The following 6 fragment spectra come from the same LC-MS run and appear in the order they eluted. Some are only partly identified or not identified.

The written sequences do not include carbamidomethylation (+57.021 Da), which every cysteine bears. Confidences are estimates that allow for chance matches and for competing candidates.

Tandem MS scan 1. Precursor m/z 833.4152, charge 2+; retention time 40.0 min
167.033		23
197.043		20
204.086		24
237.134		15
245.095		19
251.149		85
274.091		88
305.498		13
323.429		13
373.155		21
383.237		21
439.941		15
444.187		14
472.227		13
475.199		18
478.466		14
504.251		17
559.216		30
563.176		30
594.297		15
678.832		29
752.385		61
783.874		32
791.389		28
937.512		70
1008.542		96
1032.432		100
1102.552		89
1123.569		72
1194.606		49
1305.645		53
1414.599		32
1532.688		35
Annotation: 373.16 = internal PM[Oxidation]Q, 383.24 = y3, 444.19 = internal PM[Oxidation]QA, 472.23 = b4, 559.22 = internal PM[Oxidation]QAD, 783.87 = y14 2+, 937.51 = y8, 1008.54 = y9, 1123.57 = y10, 1194.61 = y11, 1305.65 = y12-NH3
Best hit: VPM[Oxidation]QADAPSQLEHVK - fairly high
Formula: C71H116N20O24S
Intensity explained: 38%
Bond coverage: 6 of 14
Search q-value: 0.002
Species: Salmo salar

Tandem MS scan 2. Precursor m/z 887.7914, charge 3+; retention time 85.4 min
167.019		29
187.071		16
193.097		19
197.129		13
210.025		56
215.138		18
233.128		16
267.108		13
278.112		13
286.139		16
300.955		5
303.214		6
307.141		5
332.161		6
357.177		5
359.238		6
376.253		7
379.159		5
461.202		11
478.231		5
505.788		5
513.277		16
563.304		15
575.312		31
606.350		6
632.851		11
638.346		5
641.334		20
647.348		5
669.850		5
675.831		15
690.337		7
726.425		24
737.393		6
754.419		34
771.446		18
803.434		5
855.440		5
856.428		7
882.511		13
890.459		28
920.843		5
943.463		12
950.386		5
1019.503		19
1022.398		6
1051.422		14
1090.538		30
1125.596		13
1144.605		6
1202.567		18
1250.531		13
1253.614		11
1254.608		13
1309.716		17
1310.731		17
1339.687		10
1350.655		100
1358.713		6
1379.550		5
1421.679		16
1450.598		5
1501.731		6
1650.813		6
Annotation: 332.16 = internal APY, 357.18 = internal VEQ, 359.24 = y3, 461.20 = internal PYAE, 505.79 = b8 2+, 513.28 = b4, 563.30 = b9 2+, 575.31 = y5, 641.33 = b5, 675.83 = y12 2+, 690.34 = y6, 726.43 = a6, 737.39 = b6-NH3, 754.42 = b6, 803.43 = y7, 882.51 = b7, 890.46 = y8, 1019.50 = y9, 1090.54 = y10, 1125.60 = b9, 1253.61 = y11, 1254.61 = y11 isotope, 1309.72 = b11, 1350.66 = y12, 1421.68 = y13
Best hit: QRVEQLKQDLAPYAESLDSEALR isolated at M+2 - high
Formula: C114H187N33O40
Intensity explained: 51%
Bond coverage: 16 of 22
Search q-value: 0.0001

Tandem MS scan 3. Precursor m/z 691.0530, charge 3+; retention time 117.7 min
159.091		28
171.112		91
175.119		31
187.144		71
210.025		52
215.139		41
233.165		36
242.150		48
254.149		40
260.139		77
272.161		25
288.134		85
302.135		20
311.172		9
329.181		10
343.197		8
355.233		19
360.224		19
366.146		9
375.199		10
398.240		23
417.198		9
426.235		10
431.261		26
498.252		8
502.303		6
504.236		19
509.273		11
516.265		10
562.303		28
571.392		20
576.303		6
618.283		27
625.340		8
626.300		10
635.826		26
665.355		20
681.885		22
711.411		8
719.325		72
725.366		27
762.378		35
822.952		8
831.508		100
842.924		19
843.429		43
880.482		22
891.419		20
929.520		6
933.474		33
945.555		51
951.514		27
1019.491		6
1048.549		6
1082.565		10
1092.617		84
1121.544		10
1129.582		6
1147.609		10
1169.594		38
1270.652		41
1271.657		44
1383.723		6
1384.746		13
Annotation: 171.11 = b2, 242.15 = b3, 355.23 = b4, 375.20 = y4, 504.24 = y5, 618.28 = y6, 711.41 = b8, 719.33 = y7, 933.47 = y9, 1129.58 = y11-H2O, 1147.61 = y11
Best hit: AVALLEGGIVTLTLTNEGNGK isolated at M+1 - high
Formula: C90H156N24O31
Intensity explained: 19%
Bond coverage: 10 of 20
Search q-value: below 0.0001
Species: Salmo salar

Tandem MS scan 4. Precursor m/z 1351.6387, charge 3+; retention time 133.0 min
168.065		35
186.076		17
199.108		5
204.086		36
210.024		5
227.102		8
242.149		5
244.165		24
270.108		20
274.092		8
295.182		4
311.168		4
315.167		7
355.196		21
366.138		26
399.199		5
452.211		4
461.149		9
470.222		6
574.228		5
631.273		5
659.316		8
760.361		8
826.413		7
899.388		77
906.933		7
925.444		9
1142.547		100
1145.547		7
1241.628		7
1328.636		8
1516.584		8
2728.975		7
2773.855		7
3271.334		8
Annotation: 244.17 = y2, 270.11 = internal PGD, 315.17 = internal SVQ, 355.20 = internal PEK, 461.15 = b4, 470.22 = internal DPEK, 659.32 = y5, 760.36 = y6, 906.93 = b17 2+, 1142.55 = y10, 1241.63 = y11, 1328.64 = y12
Best hit: DTEDPEKPGDTTVSVQLFNTPAMTFSVPGDITWNDPK isolated at M+3 - low / DTEDPEKPGDTTVSVQLFN[Deamidated]TPAMTFSVPGDITWNDPK isolated at M+2 - very low
The 1 Da shift has two readings: isotope or deamidation.

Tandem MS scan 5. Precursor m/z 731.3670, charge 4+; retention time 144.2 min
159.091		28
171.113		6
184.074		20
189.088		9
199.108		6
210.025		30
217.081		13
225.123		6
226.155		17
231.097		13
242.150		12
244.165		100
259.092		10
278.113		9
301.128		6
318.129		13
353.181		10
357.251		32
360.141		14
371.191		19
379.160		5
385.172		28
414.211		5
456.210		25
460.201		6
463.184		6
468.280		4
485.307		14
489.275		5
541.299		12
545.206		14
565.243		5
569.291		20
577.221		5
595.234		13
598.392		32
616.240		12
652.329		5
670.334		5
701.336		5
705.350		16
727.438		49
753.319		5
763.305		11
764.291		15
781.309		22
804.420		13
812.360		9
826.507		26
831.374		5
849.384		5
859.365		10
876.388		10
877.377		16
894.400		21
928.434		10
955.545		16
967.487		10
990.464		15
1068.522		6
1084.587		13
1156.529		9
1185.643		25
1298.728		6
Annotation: 159.09 = imm(W), 171.11 = internal PT-CO, 189.09 = a2, 199.11 = internal PT, 217.08 = b2, 226.16 = y2-H2O, 231.10 = internal TE, 242.15 = internal LQ, 244.17 = y2, 259.09 = internal EE, 278.11 = internal YN, 301.13 = internal NW, 318.13 = b3, 353.18 = internal ELQ-H2O, 357.25 = y3, 360.14 = internal TEE, 371.19 = internal ELQ, 379.16 = internal TYN, 385.17 = internal PTGE, 414.21 = internal NWL, 456.21 = internal PTGEA, 463.18 = b4-H2O, 468.28 = y4-NH3, 485.31 = y4, 565.24 = internal TYNW, 569.29 = internal PTGEAL, 577.22 = b5-H2O, 595.23 = b5, 598.39 = y5, 727.44 = y6, 753.32 = a6, 763.31 = b6-H2O, 764.29 = b6-NH3, 781.31 = b6, 826.51 = y7, 876.39 = b7-H2O, 877.38 = b7-NH3, 894.40 = b7, 955.55 = y8, 990.46 = b8-NH3, 1084.59 = y9, 1185.64 = y10, 1298.73 = y11
Best hit: TDTYNWLLCPTGEALTEEVELQLPK isolated at M+2 - high
Formula: C130H202N30O44S
Intensity explained: 78%
Bond coverage: 15 of 24
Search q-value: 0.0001

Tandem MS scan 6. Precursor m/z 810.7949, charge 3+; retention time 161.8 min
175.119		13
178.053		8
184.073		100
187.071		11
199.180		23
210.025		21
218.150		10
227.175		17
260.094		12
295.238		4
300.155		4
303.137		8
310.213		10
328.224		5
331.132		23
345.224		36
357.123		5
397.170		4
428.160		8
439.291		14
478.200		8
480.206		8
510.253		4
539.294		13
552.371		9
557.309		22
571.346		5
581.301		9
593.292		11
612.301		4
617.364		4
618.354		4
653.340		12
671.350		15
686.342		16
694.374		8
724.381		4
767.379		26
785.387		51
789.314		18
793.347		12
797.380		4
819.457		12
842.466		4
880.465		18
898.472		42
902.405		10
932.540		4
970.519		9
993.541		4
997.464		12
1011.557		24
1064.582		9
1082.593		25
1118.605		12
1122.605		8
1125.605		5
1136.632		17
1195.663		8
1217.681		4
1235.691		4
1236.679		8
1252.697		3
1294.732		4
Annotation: 175.12 = y1, 187.07 = internal GE, 199.18 = a2, 227.18 = b2, 300.16 = internal GEI, 310.21 = b3-H2O, 328.22 = b3, 345.22 = y3, 397.17 = internal IN[Ammonia-loss]GE, 539.29 = y5-H2O, 557.31 = y5, 653.34 = y6-H2O, 671.35 = y6, 724.38 = b7, 767.38 = y7-H2O, 785.39 = y7, 819.46 = b8-H2O, 880.47 = y8-H2O, 898.47 = y8, 932.54 = b9-H2O, 993.54 = y9-H2O, 1011.56 = y9, 1064.58 = y10-H2O, 1082.59 = y10, 1118.61 = b11-H2O, 1136.63 = b11, 1195.66 = y11, 1217.68 = b12-H2O, 1235.69 = b12, 1294.73 = y12
Best hit: LLTIN[Ammonia-loss]GEILGEVLAILNNPDGLR - medium

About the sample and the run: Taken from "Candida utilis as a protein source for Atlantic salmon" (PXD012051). The sample comes from Salmo salar. The proteins underwent trypsin digestion. Run on Q Exactive.